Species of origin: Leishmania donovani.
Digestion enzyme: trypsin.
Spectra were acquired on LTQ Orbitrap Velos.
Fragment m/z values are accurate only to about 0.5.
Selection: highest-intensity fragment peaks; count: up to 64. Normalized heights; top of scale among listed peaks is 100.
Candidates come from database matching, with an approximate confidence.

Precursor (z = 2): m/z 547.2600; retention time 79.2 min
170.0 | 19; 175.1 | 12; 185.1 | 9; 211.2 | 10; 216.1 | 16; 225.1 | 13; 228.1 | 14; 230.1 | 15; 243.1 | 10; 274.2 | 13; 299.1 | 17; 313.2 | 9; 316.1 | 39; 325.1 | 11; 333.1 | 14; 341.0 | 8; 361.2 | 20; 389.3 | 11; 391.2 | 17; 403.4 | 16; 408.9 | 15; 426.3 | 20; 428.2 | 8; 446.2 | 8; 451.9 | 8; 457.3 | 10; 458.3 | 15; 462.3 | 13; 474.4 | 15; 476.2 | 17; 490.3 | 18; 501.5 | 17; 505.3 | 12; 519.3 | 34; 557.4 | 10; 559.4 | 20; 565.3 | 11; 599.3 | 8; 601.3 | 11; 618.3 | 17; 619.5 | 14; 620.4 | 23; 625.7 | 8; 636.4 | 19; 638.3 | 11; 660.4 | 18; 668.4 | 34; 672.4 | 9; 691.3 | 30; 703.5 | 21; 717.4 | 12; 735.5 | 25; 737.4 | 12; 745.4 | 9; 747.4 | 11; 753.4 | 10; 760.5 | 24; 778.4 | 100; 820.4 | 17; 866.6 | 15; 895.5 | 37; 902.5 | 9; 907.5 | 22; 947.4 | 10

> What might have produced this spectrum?
WESATGTWR [very strong, 99%]

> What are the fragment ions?
175.1: y1+
361.2: y2+
462.3: y3+
519.3: y4+
620.4: y5+
691.3: y6+
778.4: y7+
907.5: y8+
316.1: b2+
446.2: a4+

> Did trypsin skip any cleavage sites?
No missed cleavages.

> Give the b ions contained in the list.
b2.

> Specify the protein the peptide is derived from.
Hypothetical_protein_conserved (CGC20_7995, A0A3S7WQS4), residues 588 to 596.